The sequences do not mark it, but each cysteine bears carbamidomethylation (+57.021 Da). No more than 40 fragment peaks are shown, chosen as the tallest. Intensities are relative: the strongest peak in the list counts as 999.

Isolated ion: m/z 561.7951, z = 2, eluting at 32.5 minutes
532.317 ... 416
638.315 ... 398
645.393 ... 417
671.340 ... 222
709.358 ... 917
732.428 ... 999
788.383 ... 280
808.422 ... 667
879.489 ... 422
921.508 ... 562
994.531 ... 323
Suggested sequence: GADFSLANVTK - 99%
Modifications: none
Monoisotopic mass: 1121.5717 Da
Mass error: +3.5 ppm
Share of listed intensity explained: 46%
Measured neutral mass: 1121.576 Da
Annotation:
532.317 ... 416 <y(5)>
638.315 ... 398 <unassigned>
645.393 ... 417 <y(6)>
671.340 ... 222 <unassigned>
709.358 ... 917 <unassigned>
732.428 ... 999 <y(7)>
788.383 ... 280 <unassigned>
808.422 ... 667 <unassigned>
879.489 ... 422 <y(8)>
921.508 ... 562 <unassigned>
994.531 ... 323 <y(9)>

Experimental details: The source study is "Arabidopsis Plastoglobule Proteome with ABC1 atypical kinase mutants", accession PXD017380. Sample source (organism): Arabidopsis thaliana. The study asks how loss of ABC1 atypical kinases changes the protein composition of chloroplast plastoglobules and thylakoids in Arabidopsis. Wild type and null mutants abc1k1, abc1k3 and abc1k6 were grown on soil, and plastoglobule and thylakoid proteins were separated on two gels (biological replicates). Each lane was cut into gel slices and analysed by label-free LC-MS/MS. The proteins were cleaved with trypsin. The mass spectrometer used for acquisition was Q Exactive.